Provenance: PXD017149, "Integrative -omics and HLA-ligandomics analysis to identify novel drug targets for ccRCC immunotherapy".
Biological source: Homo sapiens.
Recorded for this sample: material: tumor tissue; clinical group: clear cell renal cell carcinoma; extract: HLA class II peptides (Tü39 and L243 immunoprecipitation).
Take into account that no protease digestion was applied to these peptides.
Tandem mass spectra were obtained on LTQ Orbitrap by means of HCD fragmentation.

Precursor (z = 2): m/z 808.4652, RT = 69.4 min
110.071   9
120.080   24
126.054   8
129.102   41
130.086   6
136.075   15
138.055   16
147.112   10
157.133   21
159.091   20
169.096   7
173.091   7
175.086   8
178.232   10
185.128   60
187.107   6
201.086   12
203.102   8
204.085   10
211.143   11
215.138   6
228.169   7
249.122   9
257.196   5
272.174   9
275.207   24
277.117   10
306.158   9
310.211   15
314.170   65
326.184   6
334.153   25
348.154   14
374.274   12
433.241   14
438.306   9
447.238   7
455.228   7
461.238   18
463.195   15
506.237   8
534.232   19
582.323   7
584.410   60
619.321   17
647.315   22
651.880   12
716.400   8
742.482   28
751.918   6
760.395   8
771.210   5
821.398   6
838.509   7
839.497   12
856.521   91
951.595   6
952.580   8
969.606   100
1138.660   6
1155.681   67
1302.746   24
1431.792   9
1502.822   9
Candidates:
1. IAEFWINGTPLVKK, probability 99%
Modified residues: none
Calculated mass: 1614.9134 Da
Precursor error: +1.5 ppm
Explained intensity: 87%
Bonds covered: 11 of 13
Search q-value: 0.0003
Protein match: Serum amyloid P-component (APCS, P02743)
Protein positions: 123-136
Protein's organism: Homo sapiens
Observed mass: 1614.916 Da
Annotation: {"120.08": "immonium F", "129.10": "y1-H2O+", "130.09": "y1-NH3+", "147.11": "y1+", "157.13": "a2+", "159.09": "immonium W", "173.09": "internal AE-CO", "185.13": "b2+", "201.09": "internal AE", "211.14": "internal PL", "228.17": "internal VK", "249.12": "internal EF-CO", "257.20": "y2-H2O+", "275.21": "y2+", "277.12": "internal EF", "306.16": "internal FW-CO", "310.21": "internal PLV", "314.17": "b3+", "334.15": "internal FW", "348.15": "internal AEF", "374.27": "y3+", "433.24": "a4+", "438.31": "internal PLVK", "447.24": "internal FWI", "461.24": "b4+", "463.20": "internal EFW", "534.23": "internal AEFW", "584.41": "y5+", "619.32": "a5+", "647.32": "b5+", "651.88": "y11++", "716.40": "y12++", "742.48": "y7+", "751.92": "y13++", "760.40": "b6+", "838.51": "y8-H2O+", "839.50": "y8-NH3+", "856.52": "y8+", "951.60": "y9-H2O+", "952.58": "y9-NH3+", "969.61": "y9+", "1138.66": "y10-NH3+", "1155.68": "y10+", "1302.75": "y11+", "1431.79": "y12+", "1502.82": "y13+"}